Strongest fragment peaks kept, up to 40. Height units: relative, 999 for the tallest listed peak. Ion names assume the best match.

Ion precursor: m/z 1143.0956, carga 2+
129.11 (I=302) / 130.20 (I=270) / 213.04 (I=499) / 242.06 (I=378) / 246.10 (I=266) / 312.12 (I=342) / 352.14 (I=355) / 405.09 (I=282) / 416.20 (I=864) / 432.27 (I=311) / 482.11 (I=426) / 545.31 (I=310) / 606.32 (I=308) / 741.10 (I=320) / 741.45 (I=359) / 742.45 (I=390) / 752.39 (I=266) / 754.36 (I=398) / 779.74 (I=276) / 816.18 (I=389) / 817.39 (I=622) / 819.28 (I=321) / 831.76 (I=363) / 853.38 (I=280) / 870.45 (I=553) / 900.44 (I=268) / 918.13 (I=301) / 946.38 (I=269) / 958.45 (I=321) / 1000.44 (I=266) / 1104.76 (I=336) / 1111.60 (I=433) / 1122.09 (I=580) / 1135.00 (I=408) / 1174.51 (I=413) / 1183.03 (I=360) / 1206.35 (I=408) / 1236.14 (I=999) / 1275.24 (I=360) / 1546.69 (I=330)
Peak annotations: [(246.10, "y2"), (416.20, "y4"), (545.31, "y5"), (817.39, "y9"), (946.38, "y10"), (1174.51, "y12"), (958.45, "y18²⁺"), (242.06, "b2"), (741.45, "b6"), (870.45, "b7"), (1111.60, "b9"), (129.11, "y1-H2O"), (352.14, "b3-H2O"), (853.38, "b7-NH3"), (1135.00, "precursor-NH3²⁺")]
Best hit: KLQEELEQLEVEGSAGEGLVK, probability 99%
Modified residues: none
Calculated mass: 2284.1798 Da
Matched intensity: 40%
Source protein: Nucleoid-associated protein Tery_4027 (Tery_4027, Q10XH9)
Location: 54-74
Measured neutral mass: 2284.177 Da
Residues the ladder does not order: K1-L2, E4-L6, Q8-L9, E10-V11, G13-G16, G18-L19, V20-K21

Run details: Source species: Trichodesmium erythraeum IMS101. Recorded for this sample: strain: IMS101. Proteolysis was carried out with trypsin. Acquired on Orbitrap Fusion. Fragment m/z values are accurate only to about 0.5.